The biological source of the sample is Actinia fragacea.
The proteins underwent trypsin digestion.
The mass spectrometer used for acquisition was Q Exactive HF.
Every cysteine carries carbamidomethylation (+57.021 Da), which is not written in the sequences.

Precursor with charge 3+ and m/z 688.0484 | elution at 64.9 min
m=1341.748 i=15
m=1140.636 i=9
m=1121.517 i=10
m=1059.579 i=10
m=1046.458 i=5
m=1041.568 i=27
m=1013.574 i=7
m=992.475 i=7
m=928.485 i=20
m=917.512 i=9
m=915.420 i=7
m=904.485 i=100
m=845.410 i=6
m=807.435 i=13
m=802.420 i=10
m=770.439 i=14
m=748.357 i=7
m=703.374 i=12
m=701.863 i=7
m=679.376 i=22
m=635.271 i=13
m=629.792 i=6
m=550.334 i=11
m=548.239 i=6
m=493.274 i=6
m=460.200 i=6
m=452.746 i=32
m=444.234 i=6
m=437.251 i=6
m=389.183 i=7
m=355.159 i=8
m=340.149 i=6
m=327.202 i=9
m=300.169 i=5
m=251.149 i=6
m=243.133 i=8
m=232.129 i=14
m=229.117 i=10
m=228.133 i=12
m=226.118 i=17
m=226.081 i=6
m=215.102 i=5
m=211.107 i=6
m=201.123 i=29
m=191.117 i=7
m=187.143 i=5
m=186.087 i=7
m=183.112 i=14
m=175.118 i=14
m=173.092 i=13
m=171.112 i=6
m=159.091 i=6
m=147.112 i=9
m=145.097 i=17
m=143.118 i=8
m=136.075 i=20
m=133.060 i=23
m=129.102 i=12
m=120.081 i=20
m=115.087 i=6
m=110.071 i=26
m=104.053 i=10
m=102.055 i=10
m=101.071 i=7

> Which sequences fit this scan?
EVELLHPQLVPQEIYVR
Confidence: 0.99

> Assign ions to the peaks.
175.118 -> y1 | 437.251 -> y3 | 550.334 -> y4 | 679.376 -> y5 | 807.435 -> y6 | 904.485 -> y7 | 452.746 -> y7++ | 1341.748 -> y11 | 917.512 -> y15++ | 229.117 -> b2 | 1059.579 -> b9 | 444.234 -> y7-NH3++ | 493.274 -> y8-H2O++ | 211.107 -> b2-H2O | 340.149 -> b3-H2O | 703.374 -> b6-H2O | 928.485 -> b8-H2O | 1041.568 -> b9-H2O | 1140.636 -> b10-H2O | 102.055 -> a1 | 201.123 -> a2 | 226.118 -> internal-PQ | 243.133 -> internal-EL | 251.149 -> internal-LH | 355.159 -> internal-PQE | 101.071 -> imm(Q) | 110.071 -> imm(H) | 136.075 -> imm(Y)

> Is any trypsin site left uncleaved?
The peptide contains none.

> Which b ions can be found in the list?
b2 and b9.

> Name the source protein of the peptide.
Lysophosphatidic acid phosphatase type 6-like isoform X1 (LOC116288905, A0A6P8H5I1, Actinia tenebrosa), residues 149 to 165.